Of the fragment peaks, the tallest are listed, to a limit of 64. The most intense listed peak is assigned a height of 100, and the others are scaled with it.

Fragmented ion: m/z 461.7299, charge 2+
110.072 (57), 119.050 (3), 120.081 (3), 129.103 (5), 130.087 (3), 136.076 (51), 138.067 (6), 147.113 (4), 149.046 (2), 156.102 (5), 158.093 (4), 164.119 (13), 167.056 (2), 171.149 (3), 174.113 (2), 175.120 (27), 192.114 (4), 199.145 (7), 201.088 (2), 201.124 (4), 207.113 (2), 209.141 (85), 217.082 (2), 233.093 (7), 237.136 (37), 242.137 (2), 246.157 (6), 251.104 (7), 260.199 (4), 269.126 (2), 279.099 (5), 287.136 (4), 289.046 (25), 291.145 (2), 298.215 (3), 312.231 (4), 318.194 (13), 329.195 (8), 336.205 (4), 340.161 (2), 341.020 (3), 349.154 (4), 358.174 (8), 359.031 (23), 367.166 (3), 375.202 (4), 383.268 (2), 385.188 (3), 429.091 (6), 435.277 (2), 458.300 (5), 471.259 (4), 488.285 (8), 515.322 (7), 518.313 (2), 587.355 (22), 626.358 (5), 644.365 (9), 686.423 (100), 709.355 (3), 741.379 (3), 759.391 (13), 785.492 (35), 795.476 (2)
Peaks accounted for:
147.113 y1+ +K
260.199 y2+ +L
458.300 y4+ +PT
515.322 y5+ +G
644.365 y6+ +E
759.391 y7+ +D
279.099 b2+ +YD
129.103 y1-H2O+
130.087 y1-NH3+
626.358 y6-H2O+
741.379 y7-H2O+
251.104 a2+
136.076 Y immonium
Best hit: YDEGPTLK (secure)
Modified residues: none
Formula: C41H63N9O15
Monoisotopic mass: 921.4444 Da
Matched intensity: 17%
Bond coverage: 6 of 7
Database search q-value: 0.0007

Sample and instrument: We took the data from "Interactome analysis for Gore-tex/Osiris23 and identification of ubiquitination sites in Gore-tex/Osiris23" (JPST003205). The sample derives from Drosophila melanogaster. Peptides were produced with trypsin as the protease.